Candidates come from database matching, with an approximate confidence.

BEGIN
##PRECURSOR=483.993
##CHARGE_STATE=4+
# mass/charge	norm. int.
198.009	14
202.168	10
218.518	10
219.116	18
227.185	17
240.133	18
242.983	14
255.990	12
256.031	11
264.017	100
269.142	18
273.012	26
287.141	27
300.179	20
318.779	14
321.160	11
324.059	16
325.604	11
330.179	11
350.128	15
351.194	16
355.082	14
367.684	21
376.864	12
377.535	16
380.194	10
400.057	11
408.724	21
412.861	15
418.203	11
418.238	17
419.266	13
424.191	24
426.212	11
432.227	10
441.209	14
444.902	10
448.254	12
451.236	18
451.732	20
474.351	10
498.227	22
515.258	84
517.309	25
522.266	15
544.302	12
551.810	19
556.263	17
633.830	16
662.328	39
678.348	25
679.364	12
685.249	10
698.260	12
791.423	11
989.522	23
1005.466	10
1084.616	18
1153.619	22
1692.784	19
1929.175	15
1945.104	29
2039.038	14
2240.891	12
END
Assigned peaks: 418.238 (y3+); 517.309 (y4+); 300.179 (b5++); 426.212 (b7++); 451.236 (y8-H2O++); 451.732 (y8-NH3++)
Rank 1: KILDEDHYGMVDVKDR
Posterior probability: 90%
Calculated monoisotopic mass: 1931.9411 Da | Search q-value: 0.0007 | Taxon: Saccharomyces cerevisiae

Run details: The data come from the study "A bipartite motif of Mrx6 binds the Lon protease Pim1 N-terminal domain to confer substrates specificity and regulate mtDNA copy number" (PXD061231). This sample is of Saccharomyces cerevisiae origin. Sample details: material: mitochondria. Peptides were generated by digestion with trypsin. Instrument = impact II. Peaks come from MaxQuant's processed lists, in which most multiply charged fragments are given as 1+.